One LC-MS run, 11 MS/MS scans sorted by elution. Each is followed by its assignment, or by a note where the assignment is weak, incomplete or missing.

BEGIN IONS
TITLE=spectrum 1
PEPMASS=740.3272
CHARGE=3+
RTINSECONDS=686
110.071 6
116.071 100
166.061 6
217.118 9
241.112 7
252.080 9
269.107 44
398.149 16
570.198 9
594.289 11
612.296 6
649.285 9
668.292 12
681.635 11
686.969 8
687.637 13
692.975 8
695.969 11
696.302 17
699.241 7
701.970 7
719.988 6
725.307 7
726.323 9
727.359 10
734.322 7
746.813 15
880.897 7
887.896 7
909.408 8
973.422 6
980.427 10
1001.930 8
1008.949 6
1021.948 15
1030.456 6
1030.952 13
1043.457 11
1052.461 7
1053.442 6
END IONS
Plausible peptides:
1. MHEGDEGPGHHHK[+43.0058]PGLGEGTP, probability 35%
Peak labels: y1 (116.071), y2 (217.118), y8 (727.359), b2 (269.107), b3 (398.149), b5 (570.198), b6 (699.241), b13(2+) (746.813), b18(2+) (973.422), b19(2+) (1001.930), b20(2+) (1052.461), y7-18 (612.296), b20-18(2+) (1043.457), a2 (241.112), parent-18(3+) (734.322), immonium H (110.071)

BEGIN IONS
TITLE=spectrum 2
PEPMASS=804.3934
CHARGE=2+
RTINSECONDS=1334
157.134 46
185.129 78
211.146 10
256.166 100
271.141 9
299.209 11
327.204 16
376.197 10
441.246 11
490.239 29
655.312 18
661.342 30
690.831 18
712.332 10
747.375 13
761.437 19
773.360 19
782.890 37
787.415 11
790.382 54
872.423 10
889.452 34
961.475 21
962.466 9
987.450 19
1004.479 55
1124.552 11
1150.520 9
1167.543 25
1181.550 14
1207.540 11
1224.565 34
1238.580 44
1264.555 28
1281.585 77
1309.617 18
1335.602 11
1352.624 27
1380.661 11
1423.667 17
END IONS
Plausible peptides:
1. ALAAGGYDVEK[+43.0058]NNSR, probability 90%
Peak labels: y3 (376.197), y4 (490.239), y5 (661.342), y6 (790.382), y7 (889.452), y8 (1004.479), y9 (1167.543), y10 (1224.565), y11 (1281.585), y12 (1352.624), y13 (1423.667), y13(2+) (712.332), b2 (185.129), b3 (256.166), b4 (327.204), b6 (441.246), y6-17 (773.360), y7-17 (872.423), y8-17 (987.450), y9-17 (1150.520), y10-17 (1207.540), y11-17 (1264.555), y12-17 (1335.602), a2 (157.134), a4 (299.209)

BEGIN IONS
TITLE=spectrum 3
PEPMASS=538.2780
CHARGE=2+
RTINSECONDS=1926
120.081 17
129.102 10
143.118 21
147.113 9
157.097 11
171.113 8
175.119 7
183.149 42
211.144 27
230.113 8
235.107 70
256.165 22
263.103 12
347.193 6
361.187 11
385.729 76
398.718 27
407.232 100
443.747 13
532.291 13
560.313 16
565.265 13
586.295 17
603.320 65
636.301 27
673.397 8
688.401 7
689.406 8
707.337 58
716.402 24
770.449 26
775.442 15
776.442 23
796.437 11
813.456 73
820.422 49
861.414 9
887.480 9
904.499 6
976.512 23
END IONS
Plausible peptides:
1. DFPIAK[+43.0058]GER, probability 90%
Peak labels: y1 (175.119), y3 (361.187), y4 (532.291), y5 (603.320), y6 (716.402), y7 (813.456), y7(2+) (407.232), b2 (263.103), y5-17 (586.295), y7-17 (796.437), y7-17(2+) (398.718), a2 (235.107), internal PI-28 (183.149), internal PI (211.144), immonium F (120.081)

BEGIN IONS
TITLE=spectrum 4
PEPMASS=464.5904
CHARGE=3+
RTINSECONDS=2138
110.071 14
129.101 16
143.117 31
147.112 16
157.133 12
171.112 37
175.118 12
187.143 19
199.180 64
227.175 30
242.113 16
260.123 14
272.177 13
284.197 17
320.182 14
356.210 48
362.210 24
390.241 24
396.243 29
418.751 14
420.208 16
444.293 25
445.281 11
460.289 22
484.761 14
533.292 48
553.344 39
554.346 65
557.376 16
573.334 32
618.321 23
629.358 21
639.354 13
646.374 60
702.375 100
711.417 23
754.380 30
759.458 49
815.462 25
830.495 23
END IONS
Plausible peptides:
1. AIS[-18.0106]GLTIDGHAVGAK, probability 35%
Peak labels: y1 (147.112), y5 (445.281), y7 (639.354), y7(2+) (320.182), y8 (754.380), y10(2+) (484.761), y1-18 (129.101), a2 (157.133), immonium H (110.071)

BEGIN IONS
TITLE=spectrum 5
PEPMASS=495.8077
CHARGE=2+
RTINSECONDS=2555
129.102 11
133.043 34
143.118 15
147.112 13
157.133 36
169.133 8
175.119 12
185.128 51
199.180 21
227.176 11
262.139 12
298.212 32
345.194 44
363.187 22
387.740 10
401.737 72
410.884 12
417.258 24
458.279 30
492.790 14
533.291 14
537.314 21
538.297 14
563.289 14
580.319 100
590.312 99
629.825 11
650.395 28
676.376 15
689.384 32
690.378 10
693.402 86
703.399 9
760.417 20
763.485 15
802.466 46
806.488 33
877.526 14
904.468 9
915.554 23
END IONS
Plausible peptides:
1. LAILYAK[+43.0058]R, probability 90%
Peak labels: y1 (175.119), y3 (417.258), y4 (580.319), y5 (693.402), y6 (806.488), y7 (877.526), b2 (185.128), b3 (298.212), y4-17 (563.289), y5-17 (676.376), a2 (157.133)

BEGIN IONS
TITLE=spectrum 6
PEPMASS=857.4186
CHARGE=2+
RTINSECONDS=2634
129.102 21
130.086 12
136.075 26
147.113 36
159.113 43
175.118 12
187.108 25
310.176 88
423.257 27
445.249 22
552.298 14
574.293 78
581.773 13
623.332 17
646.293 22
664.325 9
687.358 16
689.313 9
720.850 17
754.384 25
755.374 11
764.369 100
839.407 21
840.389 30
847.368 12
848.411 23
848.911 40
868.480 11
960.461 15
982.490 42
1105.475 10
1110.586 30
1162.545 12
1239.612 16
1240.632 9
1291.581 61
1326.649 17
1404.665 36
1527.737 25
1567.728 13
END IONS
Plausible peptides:
1. SVSNSEKDIMAEIYK, probability 99%
Peak labels: y1 (147.113), y2 (310.176), y3 (423.257), y4 (552.298), y5 (623.332), y6 (754.384), y8 (982.490), y9 (1110.586), y10 (1239.612), y11 (1326.649), y12(2+) (720.850), y13 (1527.737), y13(2+) (764.369), b2 (187.108), b8 (847.368), b9 (960.461), b11 (1162.545), b11(2+) (581.773), b12 (1291.581), b12(2+) (646.293), b13 (1404.665), b14 (1567.728), y1-18 (129.102), y1-17 (130.086), y13-18(2+) (755.374), a2 (159.113), parent-18(2+) (848.411), parent-17(2+) (848.911), immonium Y (136.075)

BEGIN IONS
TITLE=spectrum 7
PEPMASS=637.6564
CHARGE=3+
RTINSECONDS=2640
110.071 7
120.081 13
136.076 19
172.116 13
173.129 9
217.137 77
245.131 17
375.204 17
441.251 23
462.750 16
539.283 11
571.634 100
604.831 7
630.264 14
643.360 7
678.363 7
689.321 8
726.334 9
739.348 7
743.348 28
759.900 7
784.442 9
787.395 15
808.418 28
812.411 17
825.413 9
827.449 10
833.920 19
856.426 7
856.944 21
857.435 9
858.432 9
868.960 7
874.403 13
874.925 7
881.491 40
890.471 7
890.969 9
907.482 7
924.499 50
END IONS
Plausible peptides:
1. MLNTNYHLPPSPK[+43.0058]PMK, probability 35%
Peak labels: y3 (375.204), y5 (643.360), y7 (827.449), y8 (924.499), y8(2+) (462.750), y14(2+) (833.920), y15(2+) (890.471), b2 (245.131), b7 (874.403), y8-17 (907.482), y14-17(2+) (825.413), b14-18(2+) (808.418), a2 (217.137), immonium H (110.071), immonium Y (136.076), y15(2+) iso1 (890.969)

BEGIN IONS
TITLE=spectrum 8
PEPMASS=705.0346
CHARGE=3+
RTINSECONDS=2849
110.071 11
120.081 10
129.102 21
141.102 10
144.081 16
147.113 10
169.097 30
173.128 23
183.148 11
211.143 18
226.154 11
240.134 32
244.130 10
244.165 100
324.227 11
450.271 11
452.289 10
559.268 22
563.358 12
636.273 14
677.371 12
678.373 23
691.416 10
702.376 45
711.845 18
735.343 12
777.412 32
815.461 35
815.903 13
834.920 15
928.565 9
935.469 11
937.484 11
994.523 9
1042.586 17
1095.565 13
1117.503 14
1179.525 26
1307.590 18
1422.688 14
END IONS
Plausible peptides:
1. PAAPLIGAPANSEDTHLVDPK, probability 90%
Peak labels: y1 (147.113), y2 (244.165), y13 (1422.688), y13(2+) (711.845), y18(2+) (937.484), b2 (169.097), b3 (240.134), b5 (450.271), b6 (563.358), b8 (691.416), b19(2+) (935.469), y1-18 (129.102), y2-18 (226.154), a2 (141.102), internal PLI (324.227), internal PLIGA (452.289), immonium H (110.071)

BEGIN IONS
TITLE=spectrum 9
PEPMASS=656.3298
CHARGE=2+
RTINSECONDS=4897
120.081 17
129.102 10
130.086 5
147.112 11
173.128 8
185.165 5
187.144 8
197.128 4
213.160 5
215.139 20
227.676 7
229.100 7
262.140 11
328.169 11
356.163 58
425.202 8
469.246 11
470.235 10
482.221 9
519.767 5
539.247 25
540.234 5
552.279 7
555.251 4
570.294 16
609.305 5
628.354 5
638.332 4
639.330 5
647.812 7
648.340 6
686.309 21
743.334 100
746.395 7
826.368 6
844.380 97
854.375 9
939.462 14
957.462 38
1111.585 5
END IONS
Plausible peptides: no peptide assigned

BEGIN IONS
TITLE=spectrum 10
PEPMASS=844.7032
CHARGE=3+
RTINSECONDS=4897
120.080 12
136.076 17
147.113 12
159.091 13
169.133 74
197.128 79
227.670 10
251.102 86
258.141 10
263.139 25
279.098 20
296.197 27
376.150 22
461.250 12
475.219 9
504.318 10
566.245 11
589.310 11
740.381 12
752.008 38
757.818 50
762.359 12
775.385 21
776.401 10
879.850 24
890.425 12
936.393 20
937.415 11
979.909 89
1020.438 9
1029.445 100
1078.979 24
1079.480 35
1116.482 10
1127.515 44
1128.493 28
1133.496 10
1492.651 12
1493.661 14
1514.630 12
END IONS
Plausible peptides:
1. DYPVVSIEDPFDQDDWGAWQK and a sodium ion in place of a proton (+21.982 Da), position not fixed by the fragments, probability 90%
Peak labels: y1 (147.113), y3 (461.250), y5 (589.310), y6 (775.385), y9 (1133.496), y12 (1514.630), y12(2+) (757.818), y14(2+) (879.850), y15(2+) (936.393), y16(2+) (979.909), y17(2+) (1029.445), y18(2+) (1078.979), y19(2+) (1127.515), y19(3+) (752.008), b2 (279.098), b3 (376.150), b4 (475.219), y2-17 (258.141), y9-17 (1116.482), y17-18(2+) (1020.438), a2 (251.102), internal PV-28 (169.133), internal PV (197.128), internal PVV (296.197), immonium F (120.080), immonium Y (136.076), immonium W (159.091), y18(2+) iso1 (1079.480)

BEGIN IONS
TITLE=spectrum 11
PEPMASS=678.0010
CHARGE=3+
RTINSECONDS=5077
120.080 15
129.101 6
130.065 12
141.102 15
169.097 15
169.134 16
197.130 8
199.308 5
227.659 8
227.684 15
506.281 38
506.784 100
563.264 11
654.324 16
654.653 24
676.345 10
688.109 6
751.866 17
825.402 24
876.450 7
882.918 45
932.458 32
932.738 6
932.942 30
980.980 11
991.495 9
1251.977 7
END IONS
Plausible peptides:
1. APVDFGYVGIDSILEQMR plus a sodium ion in place of a proton (+21.982 Da), site not determined, probability 40%
Peak labels: y4 (563.264), y5 (676.345), y7 (876.450), y13(2+) (751.866), y14(2+) (825.402), y15(2+) (882.918), y16(2+) (932.458), y17(2+) (980.980), y17(3+) (654.324), b2 (169.097), a2 (141.102), internal PV-28 (169.134), internal PV (197.130), immonium F (120.080), y17(3+) iso1 (654.653)

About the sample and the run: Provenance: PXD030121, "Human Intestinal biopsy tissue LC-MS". Sampled organism(s): Homo sapiens. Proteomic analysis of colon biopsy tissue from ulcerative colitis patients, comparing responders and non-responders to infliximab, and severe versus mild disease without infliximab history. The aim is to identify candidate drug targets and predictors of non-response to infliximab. Biopsy ground in liquid nitrogen, TCA/acetone precipitation, urea solubilisation, reduction/alkylation, trypsin digestion; EASY-nLC 1200 nanoflow LC, Orbitrap Exploris 480, label-free. The protease used was trypsin. Fragmentation: HCD; instrument: Orbitrap Exploris 480.